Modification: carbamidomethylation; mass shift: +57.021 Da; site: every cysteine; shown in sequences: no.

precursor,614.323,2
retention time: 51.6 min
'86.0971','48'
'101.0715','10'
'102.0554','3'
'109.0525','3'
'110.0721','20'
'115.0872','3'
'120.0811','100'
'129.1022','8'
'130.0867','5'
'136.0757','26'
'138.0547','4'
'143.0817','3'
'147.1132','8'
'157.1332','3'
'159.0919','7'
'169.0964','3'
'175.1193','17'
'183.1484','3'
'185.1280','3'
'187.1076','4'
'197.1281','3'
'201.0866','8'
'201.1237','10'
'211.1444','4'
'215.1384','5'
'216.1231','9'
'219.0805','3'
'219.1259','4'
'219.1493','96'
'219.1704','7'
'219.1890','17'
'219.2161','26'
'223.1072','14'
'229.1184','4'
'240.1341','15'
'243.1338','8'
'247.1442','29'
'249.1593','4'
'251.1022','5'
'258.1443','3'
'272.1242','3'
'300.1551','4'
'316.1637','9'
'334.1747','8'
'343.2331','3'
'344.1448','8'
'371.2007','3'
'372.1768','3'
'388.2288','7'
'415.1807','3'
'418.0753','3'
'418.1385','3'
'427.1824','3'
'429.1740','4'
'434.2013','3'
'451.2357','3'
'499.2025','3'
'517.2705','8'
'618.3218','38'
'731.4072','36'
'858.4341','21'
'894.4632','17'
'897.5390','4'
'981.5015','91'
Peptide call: FVSYITENVR
How sure: 99%
Modifications: none | Cleavages seen: 7 of 9 | Observed mass: 1226.631 Da | Order not fixed by the main ion series: F1-V2, N8-V9
Assigned peaks:
86.0971 imm(L/I)
102.0554 imm(E)
120.0811 imm(F)
136.0757 imm(Y)
169.0964 int. VS-H2O
175.1193 y1
187.1076 int. VS
197.1281 int. IT-H2O
215.1384 int. IT
219.1493 a2
223.1072 int. SY-CO
247.1442 b2
251.1022 int. SY
316.1637 b3-H2O
334.1747 b3
371.2007 y3-NH3
388.2288 y3
517.2705 y4
618.3218 y5
731.4072 y6
894.4632 y7
981.5015 y8

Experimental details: The sample was prepared from Drosophila melanogaster. Digestion enzyme: trypsin. MS instrument: Q Exactive HF | fragmentation: HCD.